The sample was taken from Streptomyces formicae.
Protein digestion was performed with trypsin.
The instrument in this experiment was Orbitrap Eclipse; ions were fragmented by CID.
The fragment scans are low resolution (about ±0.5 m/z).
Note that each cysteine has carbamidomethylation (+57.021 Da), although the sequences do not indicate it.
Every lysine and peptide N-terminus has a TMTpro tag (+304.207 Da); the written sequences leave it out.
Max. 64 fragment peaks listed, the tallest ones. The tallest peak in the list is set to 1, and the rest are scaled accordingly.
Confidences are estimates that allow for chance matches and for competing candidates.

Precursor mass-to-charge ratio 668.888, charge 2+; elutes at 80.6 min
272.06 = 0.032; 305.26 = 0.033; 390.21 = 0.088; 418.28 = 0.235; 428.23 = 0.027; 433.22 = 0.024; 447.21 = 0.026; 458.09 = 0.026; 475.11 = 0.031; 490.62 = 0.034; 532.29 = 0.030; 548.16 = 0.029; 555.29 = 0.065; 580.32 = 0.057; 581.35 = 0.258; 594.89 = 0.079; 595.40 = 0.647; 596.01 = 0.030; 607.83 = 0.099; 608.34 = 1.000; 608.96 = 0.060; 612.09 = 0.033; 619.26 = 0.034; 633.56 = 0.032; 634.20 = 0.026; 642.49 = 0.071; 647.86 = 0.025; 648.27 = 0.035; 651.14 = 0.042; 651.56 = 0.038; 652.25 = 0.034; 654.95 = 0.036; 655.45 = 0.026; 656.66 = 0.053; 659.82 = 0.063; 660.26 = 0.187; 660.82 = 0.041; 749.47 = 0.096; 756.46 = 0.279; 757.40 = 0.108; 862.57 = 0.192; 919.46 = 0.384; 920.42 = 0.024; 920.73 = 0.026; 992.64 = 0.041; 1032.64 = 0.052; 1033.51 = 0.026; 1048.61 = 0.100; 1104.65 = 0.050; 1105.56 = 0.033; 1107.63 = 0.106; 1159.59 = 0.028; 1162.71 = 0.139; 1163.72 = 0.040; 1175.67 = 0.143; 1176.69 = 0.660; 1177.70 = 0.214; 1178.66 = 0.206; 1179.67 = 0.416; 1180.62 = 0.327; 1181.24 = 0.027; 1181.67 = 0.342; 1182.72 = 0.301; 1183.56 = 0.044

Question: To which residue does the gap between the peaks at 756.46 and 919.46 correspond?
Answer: For a gap of 163.00, the match is tyrosine (Y), with residue mass 163.06.

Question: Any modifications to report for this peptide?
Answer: No, nothing to report.

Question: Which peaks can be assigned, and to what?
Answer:
y3+ +WNR: 475.11
y6+ +PAL: 756.46
y7+ +Y: 919.46
b1+ +L: 418.28
b2+ +Y: 581.35
b4+ +PA: 749.47
b5+ +L: 862.57
b6+ +W: 1048.61
b7+ +N: 1162.71
y2-NH3+: 272.06
a1+: 390.21
y6+ isotope: 757.40
y7+ isotope: 920.42
b7+ isotope: 1163.72

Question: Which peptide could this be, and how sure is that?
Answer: LYPALWNR
Certainty: 0.99

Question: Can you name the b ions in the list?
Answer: b1, b2, b4, b5, b6 and b7.

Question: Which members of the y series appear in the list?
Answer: y3, y6 and y7.